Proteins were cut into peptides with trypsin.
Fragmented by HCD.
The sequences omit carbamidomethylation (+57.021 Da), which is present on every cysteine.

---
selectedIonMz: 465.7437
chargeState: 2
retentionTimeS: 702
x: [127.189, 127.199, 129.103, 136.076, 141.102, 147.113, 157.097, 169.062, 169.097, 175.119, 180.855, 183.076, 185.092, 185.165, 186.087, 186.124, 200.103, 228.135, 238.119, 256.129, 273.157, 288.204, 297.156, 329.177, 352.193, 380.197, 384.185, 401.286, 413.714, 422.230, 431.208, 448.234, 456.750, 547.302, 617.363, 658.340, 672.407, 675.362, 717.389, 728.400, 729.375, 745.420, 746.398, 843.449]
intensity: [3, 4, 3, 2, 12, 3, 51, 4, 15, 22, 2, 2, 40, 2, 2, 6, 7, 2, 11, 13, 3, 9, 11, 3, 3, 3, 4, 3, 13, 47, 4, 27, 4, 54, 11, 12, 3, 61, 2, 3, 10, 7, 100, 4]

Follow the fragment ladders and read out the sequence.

In neutral form, the 2+ precursor at m/z 465.7437 has a mass of 929.473 Da.

y-ion ladder, read starting at the C-terminus, from H2O plus a proton (19.018):
y1 175.119: +156.101 = R
y2 288.204: +113.085 = L/I
y3 448.234: +160.030 = C(+57.02)
y4 547.302: +99.068 = V
y5 675.362: +128.060 = Q
y6 746.398: +71.036 = A
y7 843.449: +97.051 = P
Taking the last y ion from MH+ leaves 87.03 = S

Reading the b ions from the N-terminus, with a proton (1.007) as the start:
b2 185.092: +184.085 = a mass that would fit P + S
b3 256.129: +71.037 = A
b4 384.185: +128.056 = Q

The sequence assigned to this spectrum is SPAQVCIR, and its computed mass is 929.475 Da. Note that the steps do not separate L from I.

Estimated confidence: good
Close rivals: SPAQVCLR, speculative
Labelled peaks (first sequence): 175.119 y1 +R, 288.204 y2 +I, 448.234 y3 +C, 547.302 y4 +V, 675.362 y5 +Q, 746.398 y6 +A, 843.449 y7 +P, 422.230 y7 2+, 185.092 b2 +SP, 256.129 b3 +A, 384.185 b4 +Q, 431.208 y3-NH3, 658.340 y5-NH3, 729.375 y6-NH3, 413.714 y7-NH3 2+, 238.119 b3-H2O, 157.097 a2, 228.135 a3, 141.102 internal PA-CO, 169.097 internal PA, 200.103 internal AQ, 297.156 internal PAQ